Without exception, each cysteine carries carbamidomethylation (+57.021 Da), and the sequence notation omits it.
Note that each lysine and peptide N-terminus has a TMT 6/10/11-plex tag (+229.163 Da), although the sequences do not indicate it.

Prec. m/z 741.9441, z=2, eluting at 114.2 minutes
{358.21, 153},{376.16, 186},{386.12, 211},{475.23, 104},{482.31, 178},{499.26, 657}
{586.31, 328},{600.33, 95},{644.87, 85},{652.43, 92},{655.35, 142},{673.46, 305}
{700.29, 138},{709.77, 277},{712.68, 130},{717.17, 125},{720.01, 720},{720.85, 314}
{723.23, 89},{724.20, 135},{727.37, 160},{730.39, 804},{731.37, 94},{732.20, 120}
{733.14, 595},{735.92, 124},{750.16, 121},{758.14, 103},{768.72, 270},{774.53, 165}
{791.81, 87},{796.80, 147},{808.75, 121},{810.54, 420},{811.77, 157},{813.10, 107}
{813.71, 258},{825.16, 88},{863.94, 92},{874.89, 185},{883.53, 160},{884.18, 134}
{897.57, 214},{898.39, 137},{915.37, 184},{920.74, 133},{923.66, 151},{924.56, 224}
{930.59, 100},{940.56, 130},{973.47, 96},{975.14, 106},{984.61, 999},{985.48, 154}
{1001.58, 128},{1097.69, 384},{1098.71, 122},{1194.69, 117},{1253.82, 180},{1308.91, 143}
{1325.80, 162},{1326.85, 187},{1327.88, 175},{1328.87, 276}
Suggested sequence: GVLSSPLTPLNR [near certain]
Molecular formula: C63[13C]4H116N17[15N]O19
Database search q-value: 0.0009
Source protein: Arf-GAP with dual PH domain-containing protein 2 (ADAP2, Q9NPF8)
Location: 358-369
Species: Homo sapiens
Ions assigned: 358.21: a2; 482.31: y4-17 or b3-17; 499.26: y4; 586.31: b4; 600.33: y5; 655.35: b5-18; 673.46: b5; 733.14: precursor-18^2; 810.54: y7; 883.53: b7; 897.57: y8; 898.39: y8 13C; 984.61: y9; 985.48: y9 13C; 1097.69: y10; 1098.71: y10 13C; 1194.69: b10; 1308.91: b11

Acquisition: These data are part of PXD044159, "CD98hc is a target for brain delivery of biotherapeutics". The sample is from Homo sapiens. The protein sample was treated with trypsin for digestion. Mass spectrometer: Orbitrap Fusion. Fragmentation method: CID. Fragment tolerance: 0.5 m/z.